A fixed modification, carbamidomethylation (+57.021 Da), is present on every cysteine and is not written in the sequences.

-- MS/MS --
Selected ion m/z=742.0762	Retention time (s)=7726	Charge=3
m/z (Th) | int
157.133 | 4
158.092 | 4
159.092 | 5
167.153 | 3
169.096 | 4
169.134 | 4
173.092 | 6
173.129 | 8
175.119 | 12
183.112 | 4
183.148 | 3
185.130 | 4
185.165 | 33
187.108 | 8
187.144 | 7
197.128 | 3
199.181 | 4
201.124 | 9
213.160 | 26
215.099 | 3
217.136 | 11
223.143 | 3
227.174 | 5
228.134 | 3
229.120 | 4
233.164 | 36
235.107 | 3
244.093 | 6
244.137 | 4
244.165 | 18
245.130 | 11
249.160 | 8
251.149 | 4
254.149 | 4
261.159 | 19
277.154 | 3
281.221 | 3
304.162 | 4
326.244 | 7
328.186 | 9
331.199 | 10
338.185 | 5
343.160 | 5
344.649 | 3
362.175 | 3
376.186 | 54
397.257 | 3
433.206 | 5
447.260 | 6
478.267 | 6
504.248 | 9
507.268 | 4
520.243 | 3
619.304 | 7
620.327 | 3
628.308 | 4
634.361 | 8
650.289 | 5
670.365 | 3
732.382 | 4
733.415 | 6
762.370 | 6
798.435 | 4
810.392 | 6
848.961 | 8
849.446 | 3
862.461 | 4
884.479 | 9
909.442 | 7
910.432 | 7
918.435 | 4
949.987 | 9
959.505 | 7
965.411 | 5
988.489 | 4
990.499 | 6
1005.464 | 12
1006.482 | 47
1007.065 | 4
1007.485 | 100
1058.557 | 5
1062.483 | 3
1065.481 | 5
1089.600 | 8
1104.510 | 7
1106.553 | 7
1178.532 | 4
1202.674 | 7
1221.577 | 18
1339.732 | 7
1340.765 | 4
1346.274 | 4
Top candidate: VLLMATGAQHLVEQVGVFSPK, very strong, 99%
Modifications: none
Elemental formula: C101H166N26O28S
Protein match: Elongation factor 4 (lepA, Q1LKM8)
Observed mass: 2223.207 Da
Interpreted peaks: 244.165 (y2) | 331.199 (y3) | 478.267 (y4) | 634.361 (y6) | 733.415 (y7) | 1089.600 (y10) | 1202.674 (y11) | 1339.732 (y12) | 670.365 (y12^2) | 798.435 (y15^2) | 848.961 (y16^2) | 884.479 (y17^2) | 949.987 (y18^2) | 213.160 (b2) | 326.244 (b3) | 185.165 (a2)

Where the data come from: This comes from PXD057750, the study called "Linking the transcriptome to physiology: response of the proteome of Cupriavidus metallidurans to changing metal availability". The origin of the sample is Cupriavidus metallidurans CH34. The sample: medium: Tris-buffered mineral salt medium with sodium gluconate. Enzymatic digestion was performed using trypsin. Mass spectrometer: Orbitrap Exploris 480. Fragmentation method: HCD.